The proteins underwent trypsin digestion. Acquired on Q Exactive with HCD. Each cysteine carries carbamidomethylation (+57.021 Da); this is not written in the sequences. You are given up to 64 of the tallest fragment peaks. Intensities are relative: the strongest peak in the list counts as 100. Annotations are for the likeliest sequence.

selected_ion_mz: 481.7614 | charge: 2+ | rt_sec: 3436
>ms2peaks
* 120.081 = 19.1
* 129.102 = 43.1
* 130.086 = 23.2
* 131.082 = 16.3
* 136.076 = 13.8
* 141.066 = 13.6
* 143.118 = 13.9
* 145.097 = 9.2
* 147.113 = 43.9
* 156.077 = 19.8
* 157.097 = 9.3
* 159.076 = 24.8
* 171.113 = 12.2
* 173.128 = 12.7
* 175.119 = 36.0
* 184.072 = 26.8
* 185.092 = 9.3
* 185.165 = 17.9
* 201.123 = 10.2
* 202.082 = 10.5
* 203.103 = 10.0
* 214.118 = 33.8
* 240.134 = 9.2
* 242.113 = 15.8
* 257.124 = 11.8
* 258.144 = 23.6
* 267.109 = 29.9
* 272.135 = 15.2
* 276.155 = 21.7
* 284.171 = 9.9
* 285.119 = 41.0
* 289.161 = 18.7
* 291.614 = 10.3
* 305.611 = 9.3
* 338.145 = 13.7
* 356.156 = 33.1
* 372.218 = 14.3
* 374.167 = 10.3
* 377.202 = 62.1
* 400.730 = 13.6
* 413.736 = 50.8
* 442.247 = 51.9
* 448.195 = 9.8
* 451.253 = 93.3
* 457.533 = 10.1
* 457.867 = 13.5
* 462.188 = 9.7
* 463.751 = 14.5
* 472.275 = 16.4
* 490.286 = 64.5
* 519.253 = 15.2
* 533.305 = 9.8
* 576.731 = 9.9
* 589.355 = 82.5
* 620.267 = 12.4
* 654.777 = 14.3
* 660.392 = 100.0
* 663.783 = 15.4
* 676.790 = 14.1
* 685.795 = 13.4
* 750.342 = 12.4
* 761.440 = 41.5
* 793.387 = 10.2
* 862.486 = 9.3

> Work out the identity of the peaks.
  129.102 y(1)-H2O
  130.086 y(1)-NH3
  143.118 internal AV-CO
  147.113 y(1)
  171.113 internal AV
  184.072 b(2)-H2O
  185.092 internal TT-H2O
  202.082 b(2)
  203.103 internal TT
  258.144 y(2)-H2O
  276.155 y(2)
  285.119 b(3)-H2O
  356.156 b(4)-H2O
  372.218 y(7)-H2O 2+
  374.167 b(4)
  377.202 y(3)
  472.275 y(4)-H2O
  490.286 y(4)
  589.355 y(5)
  660.392 y(6)
  761.440 y(7)
  862.486 y(8)

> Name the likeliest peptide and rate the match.
[+43.0058]-GTTAVLTEK
Probability: 90%

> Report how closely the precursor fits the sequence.
Theory gives m/z 481.7613; the error is then +0.2 ppm.

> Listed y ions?
y1, y2, y3, y4, y5, y6, y7 and y8.